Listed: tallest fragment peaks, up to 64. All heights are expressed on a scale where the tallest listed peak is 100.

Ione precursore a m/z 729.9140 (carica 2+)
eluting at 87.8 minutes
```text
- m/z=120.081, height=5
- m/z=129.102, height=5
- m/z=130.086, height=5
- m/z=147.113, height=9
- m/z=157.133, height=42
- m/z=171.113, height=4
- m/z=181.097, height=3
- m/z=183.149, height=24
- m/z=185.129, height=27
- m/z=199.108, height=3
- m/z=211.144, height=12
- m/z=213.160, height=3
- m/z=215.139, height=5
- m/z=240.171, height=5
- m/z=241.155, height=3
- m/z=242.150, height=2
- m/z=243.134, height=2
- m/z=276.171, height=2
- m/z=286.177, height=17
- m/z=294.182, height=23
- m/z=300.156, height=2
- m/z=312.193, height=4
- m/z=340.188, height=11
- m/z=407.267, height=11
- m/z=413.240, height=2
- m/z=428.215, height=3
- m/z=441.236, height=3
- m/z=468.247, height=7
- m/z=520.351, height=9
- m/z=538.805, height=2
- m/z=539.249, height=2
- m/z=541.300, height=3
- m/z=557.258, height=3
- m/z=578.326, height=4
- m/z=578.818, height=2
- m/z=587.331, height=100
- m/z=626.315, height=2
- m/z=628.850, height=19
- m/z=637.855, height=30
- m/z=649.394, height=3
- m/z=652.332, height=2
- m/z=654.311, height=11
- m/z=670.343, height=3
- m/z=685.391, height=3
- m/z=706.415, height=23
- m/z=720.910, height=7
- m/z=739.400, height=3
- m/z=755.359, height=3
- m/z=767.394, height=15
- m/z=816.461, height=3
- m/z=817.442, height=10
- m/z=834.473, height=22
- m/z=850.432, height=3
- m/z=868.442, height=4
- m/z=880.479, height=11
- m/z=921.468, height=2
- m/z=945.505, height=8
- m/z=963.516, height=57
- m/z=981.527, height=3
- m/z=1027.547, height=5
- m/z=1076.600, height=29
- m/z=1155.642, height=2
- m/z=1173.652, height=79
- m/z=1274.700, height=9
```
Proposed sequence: ALTPLEQGEILFK
Confidence: 99%
Alternative assignments: none
PTMs: none
Formula: C68H111N15O20
Theoretical neutral mass: 1457.8130 Da
Precursor error: +0.3 ppm
Matched intensity: 90%
Bond coverage: 11 of 12
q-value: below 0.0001
Source protein: Divinyl chlorophyllide a 8-vinyl-reductase, chloroplastic (KIW84_015046, A0A9D5H074)
Observed mass: 1457.813 Da
Assignments:
147.11	y1
294.18	y2
407.27	y3
520.35	y4
649.39	y5
706.42	y6
834.47	y7
963.52	y8
1076.60	y9
538.81	y9^2
1173.65	y10
587.33	y10^2
1274.70	y11
637.86	y11^2
185.13	b2
286.18	b3
129.10	y1-18
130.09	y1-17
276.17	y2-18
816.46	y7-18
817.44	y7-17
945.51	y8-18
1155.64	y10-18
578.33	y10-18^2
578.82	y10-17^2
628.85	y11-18^2
685.39	y12-18^2
921.47	b9-18
157.13	a2
720.91	precursor-18^2
171.11	internal TP-28
181.10	internal TP-18
183.15	internal PL-28
199.11	internal TP
211.14	internal PL
215.14	internal LT
243.13	internal LE
300.16	internal GEI
312.19	internal LTP
340.19	internal PLE
413.24	internal GEIL
428.22	internal LEQG
441.24	internal TPLE
468.25	internal PLEQ
654.31	internal PLEQGE
120.08	immonium F

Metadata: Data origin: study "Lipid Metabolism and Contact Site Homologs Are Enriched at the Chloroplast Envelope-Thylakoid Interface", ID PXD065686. The sample is from Lathyrus oleraceus. The study asks how lipids move from the chloroplast envelope to the thylakoid membrane, testing for direct membrane contacts. Pea chloroplast membranes were split into inner envelope and thylakoid fractions and then separated on continuous sucrose gradients. Serial gradient fractions were profiled by proteomics to find proteins enriched in an intermediate-density membrane population. Experimental condition: material: chloroplast membrane fraction; extract: sucrose gradient membrane fraction, in-gel tryptic digest. Protease for the digest: trypsin. Instrument of acquisition: Orbitrap Eclipse.